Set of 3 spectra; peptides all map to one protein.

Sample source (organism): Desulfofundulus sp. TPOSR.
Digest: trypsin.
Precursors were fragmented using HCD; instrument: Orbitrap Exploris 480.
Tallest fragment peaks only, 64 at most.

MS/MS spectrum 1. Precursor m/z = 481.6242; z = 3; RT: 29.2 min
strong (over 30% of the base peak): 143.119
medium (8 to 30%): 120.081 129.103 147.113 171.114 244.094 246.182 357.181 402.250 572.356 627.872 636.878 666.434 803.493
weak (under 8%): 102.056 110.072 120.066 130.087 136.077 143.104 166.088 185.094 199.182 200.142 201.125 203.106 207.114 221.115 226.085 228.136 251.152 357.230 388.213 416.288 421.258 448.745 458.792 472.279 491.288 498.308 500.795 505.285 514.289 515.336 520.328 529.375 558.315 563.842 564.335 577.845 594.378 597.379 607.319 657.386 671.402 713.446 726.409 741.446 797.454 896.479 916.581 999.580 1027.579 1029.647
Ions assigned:
147.113  y1 +K
246.182  y2 +V
416.288  y4 +GI
529.375  y5 +I
666.434  y6 +H
803.493  y7 +H
402.250  y7^2
916.581  y8 +I
458.792  y8^2
515.336  y9^2 +L
572.356  y10^2 +N
636.878  y11^2 +E
171.114  b2 +GI
1027.579  b9
514.289  b9^2
129.103  y1-H2O
130.087  y1-NH3
563.842  y10-NH3^2
627.872  y11-H2O^2
896.479  b8-H2O
448.745  b8-H2O^2
505.285  b9-H2O^2
143.119  a2
999.580  a9
200.142  int(NL-CO)
226.085  int(EN-H2O)
228.136  int(NL)
244.094  int(EN)
251.152  int(IH)
357.181  int(IEN)
388.213  int(IHH)
421.258  int(HIGI)
102.056  imm(E)
110.072  imm(H)
Top candidate: GIENLIHHIGIVK (0.99)

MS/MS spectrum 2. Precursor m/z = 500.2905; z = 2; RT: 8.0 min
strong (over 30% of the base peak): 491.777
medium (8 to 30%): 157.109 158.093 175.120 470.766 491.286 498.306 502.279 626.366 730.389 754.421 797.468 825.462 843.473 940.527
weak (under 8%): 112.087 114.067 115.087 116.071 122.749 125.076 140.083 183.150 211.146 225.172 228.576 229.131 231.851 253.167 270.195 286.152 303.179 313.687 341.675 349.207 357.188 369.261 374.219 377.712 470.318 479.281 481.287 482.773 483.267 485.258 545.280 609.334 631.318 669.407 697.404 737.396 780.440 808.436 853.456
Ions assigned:
175.120  y1 +R
303.179  y3 +GA
374.219  y4 +A
502.279  y5 +Q
631.318  y6 +E
730.389  y7 +V
843.473  y8 +L
270.195  b2 +RL
369.261  b3 +V
498.306  b4 +E
626.366  b5 +Q
313.687  b5^2
697.404  b6 +A
349.207  b6^2
754.421  b7 +G
377.712  b7^2
825.462  b8 +A
157.109  y1-H2O
158.093  y1-NH3
229.131  y2-NH3
286.152  y3-NH3
357.188  y4-NH3
253.167  b2-NH3
609.334  b5-NH3
737.396  b7-NH3
808.436  b8-NH3
669.407  a6
797.468  a8
491.286  parent-H2O^2
491.777  parent-NH3^2
112.087  imm(R-NH3)
Top candidate: RLVEQAGAR (0.99)

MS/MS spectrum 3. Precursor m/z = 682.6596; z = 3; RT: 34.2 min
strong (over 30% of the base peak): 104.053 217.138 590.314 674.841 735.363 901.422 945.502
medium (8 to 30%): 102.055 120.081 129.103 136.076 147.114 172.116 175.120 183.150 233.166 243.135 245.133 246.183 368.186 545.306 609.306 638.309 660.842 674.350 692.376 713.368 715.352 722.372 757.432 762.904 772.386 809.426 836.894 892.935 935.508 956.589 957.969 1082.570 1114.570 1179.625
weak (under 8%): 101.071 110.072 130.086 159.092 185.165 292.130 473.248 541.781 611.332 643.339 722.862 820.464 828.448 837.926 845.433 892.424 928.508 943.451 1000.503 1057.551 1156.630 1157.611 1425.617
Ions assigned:
147.114  y1 +K
246.183  y2 +V
609.306  y5 +TMM
715.352  y12^2
772.386  y13^2 +N
836.894  y14^2 +E
901.422  y15^2 +E
957.969  y16^2 +I
245.133  b2 +MI
129.103  y1-H2O
130.086  y1-NH3
892.424  y15-H2O^2
217.138  a2
102.055  imm(E)
104.053  imm(M)
120.081  imm(F)
136.076  imm(Y)
Top candidate: MIEENPAYRDFATMMVK (0.99)
Probable co-eluting peptide: WPFDKFALADR (2+, m/z 683.35): y1 175.120, y5 545.306, y6 692.376, y9 1082.570, y10 1179.625

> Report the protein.
Formate--tetrahydrofolate ligase (fhs, A0A1M6DXT7, Desulfofundulus thermosubterraneus).

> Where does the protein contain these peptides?
GIENLIHHIGIVK (385-397), RLVEQAGAR (423-431), MIEENPAYRDFATMMVK (501-517).

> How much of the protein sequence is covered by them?
39 of 586 residues covered (7%).